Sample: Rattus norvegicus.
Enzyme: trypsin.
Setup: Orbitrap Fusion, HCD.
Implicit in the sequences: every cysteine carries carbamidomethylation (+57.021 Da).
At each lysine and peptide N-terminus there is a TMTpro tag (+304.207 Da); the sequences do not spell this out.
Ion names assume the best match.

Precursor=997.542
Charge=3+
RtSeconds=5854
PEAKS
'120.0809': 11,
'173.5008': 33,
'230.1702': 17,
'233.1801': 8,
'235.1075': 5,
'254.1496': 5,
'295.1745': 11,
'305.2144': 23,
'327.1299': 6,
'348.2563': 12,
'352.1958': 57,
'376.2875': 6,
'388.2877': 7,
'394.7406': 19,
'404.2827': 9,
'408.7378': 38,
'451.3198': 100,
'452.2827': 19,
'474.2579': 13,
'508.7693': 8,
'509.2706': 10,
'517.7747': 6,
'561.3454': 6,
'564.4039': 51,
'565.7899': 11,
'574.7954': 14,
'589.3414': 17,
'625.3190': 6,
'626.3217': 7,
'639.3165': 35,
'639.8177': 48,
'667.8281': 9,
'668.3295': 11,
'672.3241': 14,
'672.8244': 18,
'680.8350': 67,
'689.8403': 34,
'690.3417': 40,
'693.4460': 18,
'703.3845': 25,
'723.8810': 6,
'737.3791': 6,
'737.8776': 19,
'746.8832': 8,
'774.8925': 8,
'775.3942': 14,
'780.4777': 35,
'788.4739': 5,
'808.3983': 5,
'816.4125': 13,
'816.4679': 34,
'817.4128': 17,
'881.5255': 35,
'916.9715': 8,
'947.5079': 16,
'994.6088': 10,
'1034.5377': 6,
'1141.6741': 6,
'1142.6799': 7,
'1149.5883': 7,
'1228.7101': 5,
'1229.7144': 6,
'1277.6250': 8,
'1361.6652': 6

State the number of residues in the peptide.
Residues: 21.

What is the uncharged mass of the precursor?
First m/z − 1.00728, then × 3: 2989.604 Da.

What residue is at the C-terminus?
Lysine, written K.

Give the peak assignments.
y1 +K = 451.3198; y2 +I = 564.4039; y3 +E = 693.4460; y4 +S = 780.4777; y5 +T = 881.5255; y6 +L = 994.6088; y7 +F = 1141.6741; y8 +S = 1228.7101; b1 +F = 452.2827; b2 +H = 589.3414; b2(2+) = 295.1745; b3 +N = 703.3845; b3(2+) = 352.1958; b4 +I = 816.4679; b4(2+) = 408.7378; b5 +M = 947.5079; b5(2+) = 474.2579; b6 +S = 1034.5377; b6(2+) = 517.7747; b7(2+) +N = 574.7954; b8 +E = 1277.6250; b8(2+) = 639.3165; b9(2+) +T = 689.8403; b11(2+) +IG = 774.8925; b18(2+) = 1149.5883; b6-H2O(2+) = 508.7693; b7-H2O(2+) = 565.7899; b9-H2O(2+) = 680.8350; b10-H2O(2+) = 737.3791; b12-H2O(2+) = 816.4125; a2 = 561.3454; a4 = 788.4739; internal-SF = 235.1075; immonium F = 120.0809; tag ion = 305.2144; b6-H2O(2+)+i = 509.2706; b8(2+)+i = 639.8177; b9(2+)+i = 690.3417; b11(2+)+i = 775.3942; y7+i = 1142.6799; y8+i = 1229.7144

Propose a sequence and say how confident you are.
FHNIMSNETIGTLSFLTSEIK [0.99]

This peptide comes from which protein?
Ubiquitin conjugation factor E4 A (Ube4a, Q6P7A2), residues 845 to 865.

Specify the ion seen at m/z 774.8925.
m/z 774.8925 is assigned as b11(2+), that is, the first 11 residues (FHNIMSNETIG), charge 2+.